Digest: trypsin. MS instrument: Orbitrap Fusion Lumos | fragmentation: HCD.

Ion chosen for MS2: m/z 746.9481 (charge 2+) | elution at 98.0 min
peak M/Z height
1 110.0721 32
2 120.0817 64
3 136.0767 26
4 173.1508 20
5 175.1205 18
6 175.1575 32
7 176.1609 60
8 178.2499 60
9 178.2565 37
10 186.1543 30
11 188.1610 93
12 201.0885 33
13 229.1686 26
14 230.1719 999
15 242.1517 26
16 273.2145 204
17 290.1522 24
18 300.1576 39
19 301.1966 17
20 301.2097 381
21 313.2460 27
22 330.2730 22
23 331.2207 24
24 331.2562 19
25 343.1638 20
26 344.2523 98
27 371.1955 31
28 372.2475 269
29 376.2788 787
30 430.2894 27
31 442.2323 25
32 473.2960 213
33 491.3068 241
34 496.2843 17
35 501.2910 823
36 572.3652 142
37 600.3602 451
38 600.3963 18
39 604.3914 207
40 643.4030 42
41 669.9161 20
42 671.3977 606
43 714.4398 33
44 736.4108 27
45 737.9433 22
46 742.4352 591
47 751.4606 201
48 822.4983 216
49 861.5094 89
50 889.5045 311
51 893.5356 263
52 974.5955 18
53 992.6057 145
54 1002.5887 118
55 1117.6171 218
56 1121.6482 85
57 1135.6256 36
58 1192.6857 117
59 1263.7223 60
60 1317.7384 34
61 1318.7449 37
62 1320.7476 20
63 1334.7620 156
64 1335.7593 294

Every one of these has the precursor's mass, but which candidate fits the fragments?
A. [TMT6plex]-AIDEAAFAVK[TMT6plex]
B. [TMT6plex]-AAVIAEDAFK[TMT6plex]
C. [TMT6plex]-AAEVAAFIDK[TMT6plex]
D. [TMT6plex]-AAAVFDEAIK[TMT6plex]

[TMT6plex]-AAEVAAFIDK[TMT6plex], option C. Counting the matched b and y ions gives 4 for A, 6 for B, 18 for C and 6 for D.

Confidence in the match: 99%
Fragment matches:
* 230.17 = intact tag
* 501.29 = b3
* 376.28 = y1
* 671.40 = b5
* 742.44 = b6
* 600.36 = b4
* 301.21 = b1
* 889.50 = b7
* 372.25 = b2
* 893.54 = y6
* 491.31 = y2
* 1117.62 = b9
* 822.50 = y5
* 473.30 = a3
* 604.39 = y3
* 273.21 = a1
* 751.46 = y4
* 992.61 = y7
* 572.37 = a4
* 1002.59 = b8
* 1192.69 = y9
* 344.25 = a2
* 861.51 = a7
* 1121.65 = y8
* 120.08 = Imm-F
* 643.40 = a5
* 300.16 = internal AEV
* 201.09 = internal AE
* 714.44 = a6
* 371.20 = internal AEVA
* 242.15 = internal VAA
* 290.15 = internal AAF
* 737.94 = p-H2O++
* 974.60 = y7-H2O